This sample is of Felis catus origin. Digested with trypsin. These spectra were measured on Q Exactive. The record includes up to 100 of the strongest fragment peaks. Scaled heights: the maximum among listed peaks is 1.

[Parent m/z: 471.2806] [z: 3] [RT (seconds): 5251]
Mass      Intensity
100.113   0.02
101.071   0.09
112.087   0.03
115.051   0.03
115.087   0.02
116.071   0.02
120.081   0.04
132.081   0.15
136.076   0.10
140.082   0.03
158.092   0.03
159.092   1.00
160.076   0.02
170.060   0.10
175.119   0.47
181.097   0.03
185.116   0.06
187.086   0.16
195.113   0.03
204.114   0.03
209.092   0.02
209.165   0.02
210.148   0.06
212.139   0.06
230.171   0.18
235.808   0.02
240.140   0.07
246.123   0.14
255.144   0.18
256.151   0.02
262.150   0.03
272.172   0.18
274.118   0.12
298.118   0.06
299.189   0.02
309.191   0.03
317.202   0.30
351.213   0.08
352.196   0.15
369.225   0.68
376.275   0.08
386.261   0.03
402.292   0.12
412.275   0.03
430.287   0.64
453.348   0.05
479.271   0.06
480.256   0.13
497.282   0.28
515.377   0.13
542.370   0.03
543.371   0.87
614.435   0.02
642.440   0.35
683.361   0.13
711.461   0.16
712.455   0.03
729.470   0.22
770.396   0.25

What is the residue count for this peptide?
It contains 10 residues.

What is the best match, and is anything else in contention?
1. [TMT6plex]-SLLVSWQPPR [0.99]

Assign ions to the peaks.
Q immonium at 101.07, R-NH3 immonium at 112.09, y1-NH3 at 158.09, W immonium at 159.09, y1 at 175.12, y3^2 at 185.12, internal-PP at 195.11, cleaved tag at 230.17, internal-SW-CO at 246.12, y2-NH3 at 255.14, y2 at 272.17, internal-SW at 274.12, b1 at 317.20, y3-H2O at 351.21, y3-NH3 at 352.20, y3 at 369.23, a2 at 402.29, b2-H2O at 412.28, b2 at 430.29, y4-H2O at 479.27, y4-NH3 at 480.26, y4 at 497.28, a3 at 515.38, b3 at 543.37, b4 at 642.44, y5 at 683.36, b5-H2O at 711.46, b5 at 729.47, y6 at 770.40

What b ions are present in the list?
b1, b2, b3, b4 and b5.

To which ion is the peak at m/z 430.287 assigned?
That peak, m/z 430.287, is b2: the first 2 residues (SL), charge 1+.

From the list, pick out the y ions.
y1, y2, y3, y4, y5 and y6.